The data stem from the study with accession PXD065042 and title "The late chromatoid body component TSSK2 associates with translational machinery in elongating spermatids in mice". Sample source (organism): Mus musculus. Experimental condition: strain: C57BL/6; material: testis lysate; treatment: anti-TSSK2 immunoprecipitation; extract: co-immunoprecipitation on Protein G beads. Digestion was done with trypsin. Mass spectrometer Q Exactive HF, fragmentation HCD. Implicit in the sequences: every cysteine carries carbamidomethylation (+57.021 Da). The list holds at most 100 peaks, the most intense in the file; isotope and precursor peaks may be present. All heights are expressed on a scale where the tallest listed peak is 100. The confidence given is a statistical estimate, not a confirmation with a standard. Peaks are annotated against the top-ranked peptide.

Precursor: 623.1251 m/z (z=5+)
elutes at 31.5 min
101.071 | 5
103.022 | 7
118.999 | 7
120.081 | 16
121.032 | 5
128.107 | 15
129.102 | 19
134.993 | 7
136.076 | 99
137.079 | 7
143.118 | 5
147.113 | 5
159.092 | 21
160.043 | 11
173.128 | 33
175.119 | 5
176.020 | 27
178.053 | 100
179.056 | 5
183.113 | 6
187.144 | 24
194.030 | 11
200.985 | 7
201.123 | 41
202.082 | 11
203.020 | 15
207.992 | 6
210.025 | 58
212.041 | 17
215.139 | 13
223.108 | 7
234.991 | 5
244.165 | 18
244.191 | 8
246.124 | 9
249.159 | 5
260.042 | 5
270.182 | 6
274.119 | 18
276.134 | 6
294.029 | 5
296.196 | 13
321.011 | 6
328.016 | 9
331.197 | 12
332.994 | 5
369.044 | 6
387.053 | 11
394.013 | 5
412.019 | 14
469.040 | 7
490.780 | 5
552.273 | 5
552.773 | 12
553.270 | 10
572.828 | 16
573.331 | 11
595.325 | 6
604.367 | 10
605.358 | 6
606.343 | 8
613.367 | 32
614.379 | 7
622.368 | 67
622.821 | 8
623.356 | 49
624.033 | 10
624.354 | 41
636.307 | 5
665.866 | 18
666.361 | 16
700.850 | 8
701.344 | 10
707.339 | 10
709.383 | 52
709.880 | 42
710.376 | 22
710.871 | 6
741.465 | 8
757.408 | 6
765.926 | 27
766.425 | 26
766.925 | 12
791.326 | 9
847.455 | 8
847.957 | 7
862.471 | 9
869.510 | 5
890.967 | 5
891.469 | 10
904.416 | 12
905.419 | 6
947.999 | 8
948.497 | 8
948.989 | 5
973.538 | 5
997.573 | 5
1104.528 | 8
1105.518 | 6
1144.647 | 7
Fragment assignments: 147.113 -> y1, 244.165 -> y2, 331.197 -> y3, 613.367 -> y6, 741.465 -> y7, 869.510 -> y8, 997.573 -> y9, 1144.647 -> y10, 572.828 -> y10^2, 665.866 -> y11^2, 709.383 -> y12^2, 765.926 -> y13^2, 847.455 -> y14^2, 890.967 -> y15^2, 947.999 -> y16^2, 201.123 -> b2, 1104.528 -> b10, 552.773 -> b10^2, 129.102 -> y1-H2O, 490.780 -> y9-NH3^2, 757.408 -> y13-NH3^2, 183.113 -> b2-H2O, 296.196 -> b3-H2O, 700.850 -> b13-H2O^2, 701.344 -> b13-NH3^2, 173.128 -> a2, 187.144 -> internal TI-CO, 202.082 -> internal NS, 215.139 -> internal TI, 246.124 -> internal SW-CO, 274.119 -> internal SW, 276.134 -> internal FQ, 101.071 -> Imm-Q, 120.081 -> Imm-F, 136.076 -> Imm-Y, 159.092 -> Imm-W, 137.079 -> Imm-Y M+1, 553.270 -> b10^2 M+1, 573.331 -> y10^2 M+1, 709.880 -> y12^2 M+1, 710.376 -> y12^2 M+2, 766.425 -> y13^2 M+1, 766.925 -> y13^2 M+2, 847.957 -> y14^2 M+1, 891.469 -> y15^2 M+1, 948.497 -> y16^2 M+1
Assignment: VTITCKASQDINSYLSWFQQKPGKSPK, 0.99
PTMs: only the fixed ones
Formula: C139H219N37O42S
Calculated monoisotopic mass: 3110.5859 Da
Precursor error: +1.0 ppm
Explained intensity: 52%
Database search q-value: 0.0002